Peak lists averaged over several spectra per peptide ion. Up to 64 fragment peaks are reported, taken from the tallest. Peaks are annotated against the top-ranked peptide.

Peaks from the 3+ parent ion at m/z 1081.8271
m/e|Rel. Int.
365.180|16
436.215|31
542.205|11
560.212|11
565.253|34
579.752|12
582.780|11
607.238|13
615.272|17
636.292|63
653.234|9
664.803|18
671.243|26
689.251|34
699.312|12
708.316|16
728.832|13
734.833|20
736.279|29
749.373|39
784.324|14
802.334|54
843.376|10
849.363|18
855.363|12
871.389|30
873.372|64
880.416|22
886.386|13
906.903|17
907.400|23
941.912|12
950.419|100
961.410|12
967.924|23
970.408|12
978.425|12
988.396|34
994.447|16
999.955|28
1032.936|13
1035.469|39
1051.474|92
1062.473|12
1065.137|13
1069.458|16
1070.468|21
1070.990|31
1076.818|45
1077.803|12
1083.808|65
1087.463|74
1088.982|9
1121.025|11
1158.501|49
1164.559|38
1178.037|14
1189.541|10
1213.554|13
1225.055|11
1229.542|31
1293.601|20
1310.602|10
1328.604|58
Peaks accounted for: y3 +MSK (365.18); y4 +A (436.22); y5 +E (565.25); y6 +A (636.29); y7 +I (749.37); b5 (560.21); b6 +E (689.25); b7 +L (802.33); b8 +A (873.37); b9 +D (988.40); b10 +V (1087.46); b11 +A (1158.50); b12 +A (1229.54); b13 +V (1328.60); y21-NH3²⁺ (1070.47); b5-H2O (542.21); b6-H2O (671.24); b7-H2O (784.32); b8-H2O (855.36); b10-H2O (1069.46); b13-H2O (1310.60)
Best match: EVEDSELADVAAVSAGNNYEIGNM[Oxidation]IAEAMSK
Reliability: strong
Molecular formula: C134H215N35O54S2
Monoisotopic mass: 3242.4595 Da
Intensity explained: 42%
Residues the ladder does not order: E1-S5, S14-M24, M29-K31

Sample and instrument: The origin of the sample is Zea mays. Peptides were fragmented with CID.